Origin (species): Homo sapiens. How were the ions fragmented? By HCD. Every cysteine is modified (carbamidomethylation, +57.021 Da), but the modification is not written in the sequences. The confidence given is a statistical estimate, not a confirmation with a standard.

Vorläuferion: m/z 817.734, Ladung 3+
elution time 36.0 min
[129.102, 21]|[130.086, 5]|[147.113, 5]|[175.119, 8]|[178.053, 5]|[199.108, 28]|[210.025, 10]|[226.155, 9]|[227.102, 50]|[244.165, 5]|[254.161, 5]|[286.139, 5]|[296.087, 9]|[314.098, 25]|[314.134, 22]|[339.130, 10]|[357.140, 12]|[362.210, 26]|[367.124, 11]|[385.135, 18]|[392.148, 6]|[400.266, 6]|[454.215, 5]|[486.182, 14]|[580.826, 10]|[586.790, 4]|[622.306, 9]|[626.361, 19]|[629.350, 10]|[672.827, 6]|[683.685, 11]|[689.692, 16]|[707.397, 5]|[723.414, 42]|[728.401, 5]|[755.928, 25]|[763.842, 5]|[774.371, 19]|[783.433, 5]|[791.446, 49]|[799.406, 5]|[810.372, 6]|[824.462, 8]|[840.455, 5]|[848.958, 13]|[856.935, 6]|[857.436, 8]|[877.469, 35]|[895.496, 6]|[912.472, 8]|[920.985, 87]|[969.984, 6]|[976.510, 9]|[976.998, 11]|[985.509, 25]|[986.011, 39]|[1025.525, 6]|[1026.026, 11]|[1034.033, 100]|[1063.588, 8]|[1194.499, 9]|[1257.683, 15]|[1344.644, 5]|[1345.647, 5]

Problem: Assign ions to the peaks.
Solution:
  147.113 y1
  244.165 y2
  400.266 y3
  626.361 y5
  723.414 y6
  362.210 y6++
  824.462 y7
  895.496 y8
  1063.588 y10
  580.826 y11++
  1257.683 y12
  629.350 y12++
  707.397 y13++
  755.928 y14++
  791.446 y15++
  848.958 y16++
  877.469 y17++
  920.985 y18++
  985.509 y19++
  1034.033 y20++
  314.098 b3
  385.135 b4
  1194.499 b12
  129.102 y1-H2O
  130.086 y1-NH3
  226.155 y2-H2O
  912.472 y18-NH3++
  976.510 y19-H2O++
  976.998 y19-NH3++
  1025.525 y20-NH3++
  296.087 b3-H2O
  367.124 b4-H2O
  357.140 a4
  199.108 int TP
  227.102 int PE
  254.161 int PR
  314.134 int PES
  486.182 int PESGD
  986.011 y19++ isotope
  1026.026 y20-NH3++ isotope

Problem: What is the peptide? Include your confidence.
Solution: [Gln->pyro-Glu]-QDSAPESGDAPRPPPAATPPERPK (confidence 0.99)

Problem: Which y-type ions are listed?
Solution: y1, y2, y3, y5, y6, y7, y8, y10, y11, y12, y13, y14, y15, y16, y17, y18, y19 and y20.